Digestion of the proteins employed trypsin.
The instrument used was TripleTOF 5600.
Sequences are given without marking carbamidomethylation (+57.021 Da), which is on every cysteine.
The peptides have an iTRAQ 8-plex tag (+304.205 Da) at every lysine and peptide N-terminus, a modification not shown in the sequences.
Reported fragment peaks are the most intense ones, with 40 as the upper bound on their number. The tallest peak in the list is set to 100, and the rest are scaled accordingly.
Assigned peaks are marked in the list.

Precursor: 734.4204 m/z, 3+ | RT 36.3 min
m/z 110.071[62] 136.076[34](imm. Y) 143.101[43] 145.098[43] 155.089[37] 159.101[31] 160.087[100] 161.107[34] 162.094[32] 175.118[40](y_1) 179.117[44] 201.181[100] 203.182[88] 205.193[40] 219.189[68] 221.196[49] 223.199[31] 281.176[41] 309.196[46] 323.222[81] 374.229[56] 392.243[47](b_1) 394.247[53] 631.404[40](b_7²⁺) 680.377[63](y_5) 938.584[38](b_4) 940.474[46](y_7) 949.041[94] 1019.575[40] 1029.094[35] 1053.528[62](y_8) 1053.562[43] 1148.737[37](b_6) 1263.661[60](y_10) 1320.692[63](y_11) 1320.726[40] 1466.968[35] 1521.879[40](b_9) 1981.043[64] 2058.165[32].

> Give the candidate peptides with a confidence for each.
1. SGKGPILMELQTYR (99%)

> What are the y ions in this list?
y1, y5, y7, y8, y10 and y11.

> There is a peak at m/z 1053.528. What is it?
m/z 1053.528 is due to y_8, that is, the last 8 residues (LMELQTYR), charge 1+.

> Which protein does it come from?
Pyruvate dehydrogenase E1 component subunit alpha, somatic form, mitochondrial (Pdha1, P35486), residues 275 to 288.